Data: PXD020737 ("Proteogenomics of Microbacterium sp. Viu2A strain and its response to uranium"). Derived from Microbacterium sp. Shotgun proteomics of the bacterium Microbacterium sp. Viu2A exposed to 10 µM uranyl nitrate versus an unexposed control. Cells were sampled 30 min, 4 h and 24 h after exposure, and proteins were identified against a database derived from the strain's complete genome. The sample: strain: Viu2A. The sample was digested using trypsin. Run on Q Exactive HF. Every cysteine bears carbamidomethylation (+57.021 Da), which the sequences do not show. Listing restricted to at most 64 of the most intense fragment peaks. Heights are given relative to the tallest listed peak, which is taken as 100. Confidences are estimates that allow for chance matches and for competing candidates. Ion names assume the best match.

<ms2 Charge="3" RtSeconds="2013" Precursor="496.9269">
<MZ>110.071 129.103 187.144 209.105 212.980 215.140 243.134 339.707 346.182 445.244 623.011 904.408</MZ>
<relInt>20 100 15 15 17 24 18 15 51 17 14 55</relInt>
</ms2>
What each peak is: y3 at 346.182 | y4 at 445.244 | y9 at 904.408 | b2 at 243.134 | a2 at 215.140
Call: IETLKDGTDAVGNR (good, 90%)
Formula: C61H105N19O24 | Calculated monoisotopic mass: 1487.7580 Da | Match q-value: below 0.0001 | Precursor neutral mass: 1487.759 Da